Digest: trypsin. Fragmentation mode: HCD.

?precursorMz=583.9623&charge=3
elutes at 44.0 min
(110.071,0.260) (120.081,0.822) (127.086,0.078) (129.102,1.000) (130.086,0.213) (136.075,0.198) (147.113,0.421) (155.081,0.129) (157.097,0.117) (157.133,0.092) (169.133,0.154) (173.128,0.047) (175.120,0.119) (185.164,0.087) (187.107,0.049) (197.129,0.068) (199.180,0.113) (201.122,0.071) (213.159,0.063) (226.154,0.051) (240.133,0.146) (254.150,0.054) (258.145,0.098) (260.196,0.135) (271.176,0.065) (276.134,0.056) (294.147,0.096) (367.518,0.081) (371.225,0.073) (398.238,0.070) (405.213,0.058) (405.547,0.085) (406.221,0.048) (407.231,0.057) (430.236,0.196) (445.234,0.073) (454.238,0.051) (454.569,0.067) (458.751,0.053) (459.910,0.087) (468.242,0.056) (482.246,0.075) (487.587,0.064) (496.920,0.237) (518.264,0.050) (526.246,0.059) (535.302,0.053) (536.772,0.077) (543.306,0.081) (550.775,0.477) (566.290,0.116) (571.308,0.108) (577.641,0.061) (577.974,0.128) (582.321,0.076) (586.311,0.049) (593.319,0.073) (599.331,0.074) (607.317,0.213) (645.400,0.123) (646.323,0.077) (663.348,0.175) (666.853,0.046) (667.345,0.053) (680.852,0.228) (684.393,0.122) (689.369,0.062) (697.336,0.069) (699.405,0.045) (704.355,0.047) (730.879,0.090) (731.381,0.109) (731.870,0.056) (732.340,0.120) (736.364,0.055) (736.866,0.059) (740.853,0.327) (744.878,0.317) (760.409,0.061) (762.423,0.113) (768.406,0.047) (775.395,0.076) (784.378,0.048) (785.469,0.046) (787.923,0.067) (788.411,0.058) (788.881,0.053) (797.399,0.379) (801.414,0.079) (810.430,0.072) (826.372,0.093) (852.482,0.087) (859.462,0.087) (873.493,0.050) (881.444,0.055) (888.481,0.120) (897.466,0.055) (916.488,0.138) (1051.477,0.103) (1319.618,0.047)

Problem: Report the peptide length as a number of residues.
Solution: 15 residues in total.

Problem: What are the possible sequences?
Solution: GVIC(cam)RLPQEMSGFQK
Estimated probability: 99%
Alternatives: nothing close

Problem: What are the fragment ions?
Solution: 120.081 immonium F, 129.102 a2, 130.086 y1-NH3, 147.113 y1, 157.097 b2, 240.133 y4^2, 258.145 y2-NH3, 405.213 y3-NH3, 454.238 b8-NH3^2, 468.242 int. LPQE, 518.264 b9-H2O^2, 526.246 y9^2, 543.306 int. IC(cam)RL, 566.290 y5, 586.311 b5, 697.336 y6, 699.405 b6, 732.340 y12-NH3^2, 740.853 y12^2, 788.881 y13-NH3^2, 797.399 y13^2, 826.372 y7, 1051.477 y9

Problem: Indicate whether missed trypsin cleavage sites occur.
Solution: 1 in total, after R5.

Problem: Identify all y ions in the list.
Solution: y1, y4, y5, y6, y7, y9, y12 and y13.